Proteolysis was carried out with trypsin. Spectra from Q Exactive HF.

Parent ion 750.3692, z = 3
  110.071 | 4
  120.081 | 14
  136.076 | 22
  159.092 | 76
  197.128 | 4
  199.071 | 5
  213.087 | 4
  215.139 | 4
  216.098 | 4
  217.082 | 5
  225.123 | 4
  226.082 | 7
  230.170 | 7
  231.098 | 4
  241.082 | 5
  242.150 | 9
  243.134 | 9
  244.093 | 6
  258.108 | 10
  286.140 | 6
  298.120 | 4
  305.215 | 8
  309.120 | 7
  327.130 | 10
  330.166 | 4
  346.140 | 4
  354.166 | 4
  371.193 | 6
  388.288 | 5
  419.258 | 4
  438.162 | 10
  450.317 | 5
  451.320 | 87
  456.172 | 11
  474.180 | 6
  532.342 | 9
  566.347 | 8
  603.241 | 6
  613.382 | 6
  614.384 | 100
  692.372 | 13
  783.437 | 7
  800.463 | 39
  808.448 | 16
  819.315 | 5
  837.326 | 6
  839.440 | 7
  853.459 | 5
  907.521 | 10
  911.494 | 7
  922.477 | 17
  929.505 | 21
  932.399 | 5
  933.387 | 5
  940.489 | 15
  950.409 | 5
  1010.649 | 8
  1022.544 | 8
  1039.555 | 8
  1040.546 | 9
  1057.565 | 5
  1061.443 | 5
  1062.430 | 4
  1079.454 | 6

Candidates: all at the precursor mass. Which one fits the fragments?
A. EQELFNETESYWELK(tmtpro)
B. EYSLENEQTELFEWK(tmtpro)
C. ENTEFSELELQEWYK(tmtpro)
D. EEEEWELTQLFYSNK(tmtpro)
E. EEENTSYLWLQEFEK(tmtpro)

Answer: C
Tally of matched b and y ions: 2 for A, 1 for B, 10 for C, 1 for D and 1 for E.

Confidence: 99%
Explained peaks: 120.081 = immonium F, 136.076 = immonium Y, 159.092 = immonium W, 199.071 = internal SE-18, 213.087 = internal TE-18, 215.139 = internal EL-28, 216.098 = a2, 217.082 = internal SE, 225.123 = internal EL-18, 226.082 = b2-18, 231.098 = internal TE, 242.150 = internal LQ, 243.134 = internal EL, 244.093 = b2, 258.108 = internal QE, 305.215 = intact tag, 327.130 = b3-18, 330.166 = internal SEL, 371.193 = internal ELQ, 451.320 = y1, 456.172 = b4-18, 474.180 = b4, 603.241 = b5-18, 614.384 = y2, 783.437 = y3-17, 800.463 = y3, 819.315 = b7-18, 837.326 = b7, 911.494 = y4-18, 929.505 = y4, 932.399 = b8-18, 933.387 = b8-17, 950.409 = b8, 1039.555 = y5-18, 1040.546 = y5-17, 1057.565 = y5, 1061.443 = b9-18, 1062.430 = b9-17, 1079.454 = b9